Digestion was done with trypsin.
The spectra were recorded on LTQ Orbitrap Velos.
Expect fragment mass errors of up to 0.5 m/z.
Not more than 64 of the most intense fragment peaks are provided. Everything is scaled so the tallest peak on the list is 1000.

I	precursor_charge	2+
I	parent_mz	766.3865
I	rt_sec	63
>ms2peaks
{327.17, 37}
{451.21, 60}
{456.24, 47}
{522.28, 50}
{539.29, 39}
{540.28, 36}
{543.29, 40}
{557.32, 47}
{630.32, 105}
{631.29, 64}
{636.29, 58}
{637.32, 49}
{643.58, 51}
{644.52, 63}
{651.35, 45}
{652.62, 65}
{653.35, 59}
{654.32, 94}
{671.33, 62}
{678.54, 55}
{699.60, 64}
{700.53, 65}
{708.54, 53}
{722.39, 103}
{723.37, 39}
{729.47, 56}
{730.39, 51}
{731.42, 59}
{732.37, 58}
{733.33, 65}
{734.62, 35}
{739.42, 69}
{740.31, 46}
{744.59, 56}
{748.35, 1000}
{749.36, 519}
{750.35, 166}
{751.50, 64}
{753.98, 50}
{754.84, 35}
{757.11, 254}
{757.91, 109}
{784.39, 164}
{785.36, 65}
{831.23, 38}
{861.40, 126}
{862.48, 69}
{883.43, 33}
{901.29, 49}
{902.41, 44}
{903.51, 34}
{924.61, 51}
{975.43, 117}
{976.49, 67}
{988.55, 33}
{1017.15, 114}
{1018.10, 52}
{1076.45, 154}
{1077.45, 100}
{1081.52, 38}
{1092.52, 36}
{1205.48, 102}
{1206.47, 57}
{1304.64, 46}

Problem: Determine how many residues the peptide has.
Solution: It has 13 residues.

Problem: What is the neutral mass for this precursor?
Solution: 1530.758 Da, i.e. (m/z − 1.00728) × 2.

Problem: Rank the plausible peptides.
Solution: LNVETNLPEAFER
Certainty: 99%

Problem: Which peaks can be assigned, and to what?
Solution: 748.35 -> y6, 749.36 -> y6 isotope, 757.11 -> precursor-H2O^2+, 784.39 -> b7, 1076.45 -> y9, 861.40 -> y7, 975.43 -> y8, 1205.48 -> y10, 1077.45 -> y9 isotope, 654.32 -> b6-NH3, 862.48 -> y7 isotope, 976.49 -> y8 isotope, 785.36 -> b7 isotope, 671.33 -> b6, 451.21 -> y3, 653.35 -> b6-H2O, 1206.47 -> y10 isotope, 522.28 -> y4, 557.32 -> b5, 456.24 -> b4, 1304.64 -> y11, 651.35 -> y5, 539.29 -> b5-H2O, 1081.52 -> b10, 327.17 -> b3

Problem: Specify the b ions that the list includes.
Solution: b3, b4, b5, b6, b7 and b10.

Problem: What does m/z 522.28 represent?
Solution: The signal at m/z 522.28 is annotated y4: the last 4 residues (AFER), charge 1+.

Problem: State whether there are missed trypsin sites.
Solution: No missed sites.